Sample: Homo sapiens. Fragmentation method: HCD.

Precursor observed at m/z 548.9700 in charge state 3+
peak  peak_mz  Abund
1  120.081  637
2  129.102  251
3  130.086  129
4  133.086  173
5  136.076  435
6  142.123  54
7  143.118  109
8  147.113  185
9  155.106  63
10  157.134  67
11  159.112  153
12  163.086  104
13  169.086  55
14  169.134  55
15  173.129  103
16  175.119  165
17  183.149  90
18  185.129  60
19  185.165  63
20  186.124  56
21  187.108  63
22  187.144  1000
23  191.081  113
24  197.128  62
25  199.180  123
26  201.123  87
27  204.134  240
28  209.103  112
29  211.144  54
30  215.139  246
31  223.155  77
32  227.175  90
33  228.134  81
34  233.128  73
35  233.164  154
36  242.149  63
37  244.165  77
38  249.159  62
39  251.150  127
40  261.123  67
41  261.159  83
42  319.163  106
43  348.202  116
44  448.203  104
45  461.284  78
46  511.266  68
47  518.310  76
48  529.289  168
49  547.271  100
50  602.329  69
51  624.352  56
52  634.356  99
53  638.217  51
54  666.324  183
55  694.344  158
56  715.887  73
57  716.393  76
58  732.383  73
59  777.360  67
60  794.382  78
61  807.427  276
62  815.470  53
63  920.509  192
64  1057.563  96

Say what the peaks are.
147.113 y1+; 204.134 y2+; 319.163 y3+; 448.203 y4+; 547.271 y5+; 694.344 y6+; 807.427 y7+; 920.509 y8+; 1057.563 y9+; 529.289 y9++; 634.356 y11++; 715.887 y12++; 215.139 b2+; 129.102 y1-H2O+; 130.086 y1-NH3+; 186.124 y2-H2O+; 187.108 y2-NH3+; 197.128 b2-H2O+; 187.144 a2+; 183.149 PL-CO internal; 199.180 IL-CO internal; 211.144 PL internal; 223.155 LH-CO internal; 227.175 IL internal; 233.128 YP-CO internal; 233.164 LF-CO internal; 251.150 LH internal; 261.123 YP internal; 261.159 LF internal; 348.202 PLH internal; 461.284 PLHI internal; 511.266 YPLH internal; 120.081 Imm-F; 136.076 Imm-Y; 716.393 y12++ M+1

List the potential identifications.
TLYPLHILFVEDGK - 0.99

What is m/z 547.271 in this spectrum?
m/z 547.271 = y5+; the last 5 residues (VEDGK), charge 1+.